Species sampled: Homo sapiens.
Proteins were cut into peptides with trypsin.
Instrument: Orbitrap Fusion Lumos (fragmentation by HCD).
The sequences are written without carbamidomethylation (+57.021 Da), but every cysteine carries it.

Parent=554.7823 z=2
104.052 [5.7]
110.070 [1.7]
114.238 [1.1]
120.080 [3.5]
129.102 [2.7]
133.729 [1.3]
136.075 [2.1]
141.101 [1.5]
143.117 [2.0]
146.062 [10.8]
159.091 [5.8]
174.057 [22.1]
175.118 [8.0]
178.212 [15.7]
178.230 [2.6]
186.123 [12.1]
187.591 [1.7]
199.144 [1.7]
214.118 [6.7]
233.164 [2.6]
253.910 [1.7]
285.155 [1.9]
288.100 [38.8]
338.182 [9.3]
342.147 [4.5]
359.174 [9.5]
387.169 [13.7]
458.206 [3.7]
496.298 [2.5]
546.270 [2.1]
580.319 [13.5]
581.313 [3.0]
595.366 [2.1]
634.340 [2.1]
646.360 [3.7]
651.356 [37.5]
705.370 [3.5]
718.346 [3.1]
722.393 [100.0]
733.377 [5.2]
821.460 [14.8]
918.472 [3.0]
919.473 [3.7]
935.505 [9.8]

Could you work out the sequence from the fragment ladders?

Precursor (2+) at m/z 554.7823: neutral mass 1107.550 Da.

Beginning at water plus a proton (19.018), read the y ions from the C-terminus:
y1 175.118: +156.100 = R
y2 338.182: +163.064 = Y
y ion 580.319: +242.137 = a gap that may be E + L/I, or K + N (this step gives no order)
y ion 651.356: +71.037 = A
y ion 722.393: +71.037 = A
y ion 821.460: +99.067 = V
y ion 935.505: +114.045 = N
Intact peptide (MH+) less the final y ion: 173.05 = M with the terminal +42.01

b series, read from the N-terminus, beginning at a proton (1.007):
b1 174.057: +173.050 = M with the terminal +42.01
b2 288.100: +114.043 = N
b3 387.169: +99.069 = V
b4 458.206: +71.037 = A

These steps get as far as (+42.01)-MNVAA<gap 242.137>YR, leaving the gaps open.

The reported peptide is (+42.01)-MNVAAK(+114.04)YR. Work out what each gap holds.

242.137 Da is K(+114.04), whose residues add up to 242.138.
The whole peptide comes to 1107.550 Da, against 1107.550 measured.

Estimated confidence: almost certain
Ions assigned: y5 (722.393), b2 (288.100), y4 (651.356), b1 (174.057), y6 (821.460), b3 (387.169), y3 (580.319), int(NV-CO) (186.123), a1 (146.062), y7 (935.505), a3 (359.174), y2 (338.182), y1 (175.118), int(NV) (214.118), imm. M (104.052), b4 (458.206), y5-NH3 (705.370), y7-NH3 (918.472), parent-NH3(2+) (546.270), imm. Y (136.075), int(NVA) (285.155)